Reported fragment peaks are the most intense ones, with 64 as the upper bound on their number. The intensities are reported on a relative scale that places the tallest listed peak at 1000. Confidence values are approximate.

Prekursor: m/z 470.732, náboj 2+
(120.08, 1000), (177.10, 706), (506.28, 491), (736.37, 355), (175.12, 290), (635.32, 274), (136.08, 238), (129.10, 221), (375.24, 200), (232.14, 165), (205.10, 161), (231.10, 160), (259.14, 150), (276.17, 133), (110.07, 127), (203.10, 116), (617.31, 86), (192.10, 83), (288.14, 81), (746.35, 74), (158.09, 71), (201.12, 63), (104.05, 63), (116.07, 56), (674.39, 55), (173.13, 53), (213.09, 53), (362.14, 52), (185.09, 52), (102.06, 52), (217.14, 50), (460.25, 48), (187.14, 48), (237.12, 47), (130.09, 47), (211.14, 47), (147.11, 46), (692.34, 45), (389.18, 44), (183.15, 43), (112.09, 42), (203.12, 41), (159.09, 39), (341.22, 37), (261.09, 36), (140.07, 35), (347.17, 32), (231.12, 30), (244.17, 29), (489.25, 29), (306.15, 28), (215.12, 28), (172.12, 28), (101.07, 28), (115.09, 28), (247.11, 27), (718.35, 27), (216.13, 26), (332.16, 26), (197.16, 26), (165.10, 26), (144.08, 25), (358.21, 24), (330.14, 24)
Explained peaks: 175.12 (y1+); 276.17 (y2+); 375.24 (y3+); 506.28 (y4+); 635.32 (y5+); 736.37 (y6+); 205.10 (b2+); 306.15 (b3+); 158.09 (y1-NH3+); 259.14 (y2-NH3+); 358.21 (y3-NH3+); 489.25 (y4-NH3+); 617.31 (y5-H2O+); 718.35 (y6-H2O+); 288.14 (b3-H2O+); 177.10 (a2+); 173.13 (int. VT-CO); 201.12 (int. VT); 203.10 (int. TE-CO); 203.12 (int. MV-CO); 213.09 (int. TE-H2O); 231.10 (int. TE); 231.12 (int. MV); 261.09 (int. EM); 332.16 (int. MVT); 362.14 (int. TEM); 102.06 (imm. E); 104.05 (imm. M); 112.09 (imm. R-NH3); 120.08 (imm. F)
Proposed peptide: GFTEMVTR
Probability correct: 99%
Calculated mass: 939.4484 Da; Cleavages seen: 6 of 7; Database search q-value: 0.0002; Protein match: Importin beta-2 subunit (NCU03690, Q1K804); Location: 866-873; Order not fixed by the main ion series: G1-F2

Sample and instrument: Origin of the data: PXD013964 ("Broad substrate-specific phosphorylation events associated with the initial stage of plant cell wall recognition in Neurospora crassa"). The sample analysed here came from Neurospora crassa. Recorded for this sample: strain: FGSC 2489; genotype: wild type; medium: Vogel's salts, pre-grown on 2% sucrose; treatment: D-galacturonic acid + L-rhamnose; dose: 1 mM each; time: 2 minute. Protease for the digest: trypsin. Recorded on Q Exactive.